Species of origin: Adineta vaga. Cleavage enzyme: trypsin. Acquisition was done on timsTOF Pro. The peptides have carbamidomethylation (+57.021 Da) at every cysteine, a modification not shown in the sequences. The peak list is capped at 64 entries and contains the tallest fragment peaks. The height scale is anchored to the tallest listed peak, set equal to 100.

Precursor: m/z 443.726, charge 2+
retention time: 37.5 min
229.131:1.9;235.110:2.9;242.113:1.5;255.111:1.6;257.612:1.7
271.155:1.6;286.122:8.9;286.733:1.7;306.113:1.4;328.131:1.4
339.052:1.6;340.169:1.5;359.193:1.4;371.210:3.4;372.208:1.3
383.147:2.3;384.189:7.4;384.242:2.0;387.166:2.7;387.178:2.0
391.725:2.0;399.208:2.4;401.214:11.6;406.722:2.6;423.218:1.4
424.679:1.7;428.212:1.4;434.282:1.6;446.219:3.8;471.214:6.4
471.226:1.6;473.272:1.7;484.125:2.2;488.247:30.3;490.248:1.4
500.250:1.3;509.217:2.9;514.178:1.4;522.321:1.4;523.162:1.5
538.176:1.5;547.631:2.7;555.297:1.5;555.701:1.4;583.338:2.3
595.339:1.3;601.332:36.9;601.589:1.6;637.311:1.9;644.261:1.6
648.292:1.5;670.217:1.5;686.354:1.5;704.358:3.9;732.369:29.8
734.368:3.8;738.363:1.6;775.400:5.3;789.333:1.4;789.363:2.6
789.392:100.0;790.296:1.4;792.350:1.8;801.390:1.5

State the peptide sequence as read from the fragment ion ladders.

From precursor m/z 443.726 and charge 2+, the neutral mass comes to 885.437 Da.

y series, read from the C-terminus, starting from water plus a proton (19.018):
y? 401.214: +382.196 = a gap, not read here
y? 488.247: +87.033 = S
y? 601.332: +113.085 = L/I
y? 732.369: +131.037 = M
y? 789.392: +57.023 = G
Subtract the last y ion from the whole peptide (MH+): 97.05 = P

Reading from the N-terminal end, the b series starts at a proton (1.007):
b? 286.122: +285.115 = a gap, not read here
b? 399.208: +113.086 = L/I

Together the steps give PGMLS<gap 382.196>, with each open stretch written as its mass. L is written for L/I.

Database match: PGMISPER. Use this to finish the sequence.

Gap 382.196 -> PER (382.196)
Its calculated mass is 885.438 Da, and the precursor gives 885.437.

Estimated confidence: near certain
Identified fragments:
* 286.122 = b3
* 371.210 = a4
* 384.189 = y3-17
* 399.208 = b4
* 401.214 = y3
* 488.247 = y4
* 601.332 = y5
* 732.369 = y6
* 789.392 = y7